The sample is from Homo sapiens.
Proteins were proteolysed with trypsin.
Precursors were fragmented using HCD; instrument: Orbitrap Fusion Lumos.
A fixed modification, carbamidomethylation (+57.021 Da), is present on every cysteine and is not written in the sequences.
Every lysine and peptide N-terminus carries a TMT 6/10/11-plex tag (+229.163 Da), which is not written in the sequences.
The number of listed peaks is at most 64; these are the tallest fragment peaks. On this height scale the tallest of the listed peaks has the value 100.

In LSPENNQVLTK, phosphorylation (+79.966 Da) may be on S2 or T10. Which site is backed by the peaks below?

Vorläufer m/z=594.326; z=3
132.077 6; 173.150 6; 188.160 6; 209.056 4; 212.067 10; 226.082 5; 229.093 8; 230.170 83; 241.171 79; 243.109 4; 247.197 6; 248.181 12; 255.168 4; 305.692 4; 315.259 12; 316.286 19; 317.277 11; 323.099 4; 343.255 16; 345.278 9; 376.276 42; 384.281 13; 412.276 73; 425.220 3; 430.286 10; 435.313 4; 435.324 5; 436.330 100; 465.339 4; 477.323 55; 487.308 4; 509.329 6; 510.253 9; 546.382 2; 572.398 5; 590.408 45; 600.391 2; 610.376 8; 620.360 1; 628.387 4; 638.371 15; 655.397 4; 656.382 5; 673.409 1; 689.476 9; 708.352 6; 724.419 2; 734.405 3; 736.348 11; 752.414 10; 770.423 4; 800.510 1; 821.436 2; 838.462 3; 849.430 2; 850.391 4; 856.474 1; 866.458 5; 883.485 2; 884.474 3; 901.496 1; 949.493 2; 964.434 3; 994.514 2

It sits on S2: LS[Phospho]PENNQVLTK. The modification must be on S2, not on T10, to fit y2 at 477.323, y3 at 590.408 and b4 at 736.348.

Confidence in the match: 99%
Assigned peaks:
| m/z | ion |
|---|---|
| 229.09 | internal NN |
| 230.17 | tag ion |
| 243.11 | internal NQ |
| 315.26 | a1 |
| 343.26 | b1 |
| 376.28 | y1 |
| 412.28 | b2-H3PO4 |
| 477.32 | y2 |
| 509.33 | b3-H3PO4 |
| 510.25 | b2 |
| 572.40 | y3-H2O |
| 590.41 | y3 |
| 638.37 | b4-H3PO4 |
| 689.48 | y4 |
| 708.35 | a4 |
| 736.35 | b4 |
| 752.41 | b5-H3PO4 |
| 800.51 | y5-NH3 |
| 850.39 | b5 |
| 866.46 | b6-H3PO4 |
| 964.43 | b6 |
| 994.51 | b7-H3PO4 |